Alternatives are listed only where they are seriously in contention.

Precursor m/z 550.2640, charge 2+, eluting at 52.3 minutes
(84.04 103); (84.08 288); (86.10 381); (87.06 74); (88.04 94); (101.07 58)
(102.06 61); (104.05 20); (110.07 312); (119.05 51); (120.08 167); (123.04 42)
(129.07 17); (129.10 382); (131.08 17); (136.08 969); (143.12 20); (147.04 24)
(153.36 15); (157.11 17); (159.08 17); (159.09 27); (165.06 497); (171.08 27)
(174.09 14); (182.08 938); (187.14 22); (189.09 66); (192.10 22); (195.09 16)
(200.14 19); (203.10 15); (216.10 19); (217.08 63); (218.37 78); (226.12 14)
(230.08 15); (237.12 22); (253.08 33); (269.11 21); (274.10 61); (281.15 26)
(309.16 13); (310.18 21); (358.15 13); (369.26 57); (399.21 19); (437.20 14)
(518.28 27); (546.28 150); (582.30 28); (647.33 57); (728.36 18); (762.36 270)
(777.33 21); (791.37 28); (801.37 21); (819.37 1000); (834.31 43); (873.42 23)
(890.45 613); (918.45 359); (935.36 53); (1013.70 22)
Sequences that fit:
- RGQGFTDGVY (0.99)
Modifications: none
Molecular formula: C48H70N14O16
Share of listed intensity explained: 63%
Cleavages seen: 6 of 9
Precursor neutral mass: 1098.513 Da
Order not fixed by the main ion series: R1-G4
What each peak is:
b8	819.37
immonium Y	136.08
y1	182.08
a9	890.45
b9	918.45
b7	762.36
immonium F	120.08
b5	546.28
immonium Q-NH3	84.04
immonium D	88.04
int TD-CO	189.09
int TD	217.08
int TDG	274.10
immonium Q	101.07
b6	647.33
a5	518.28
y2	281.15
b8-H2O	801.37
b4	399.21

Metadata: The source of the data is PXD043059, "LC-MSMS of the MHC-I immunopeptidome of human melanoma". The sample analysed here came from Homo sapiens. The sample: extract: MHC class I immunoprecipitated peptides. The spectra come from peptides that were not subjected to protease digestion. Mass spectrometer: orbitrap.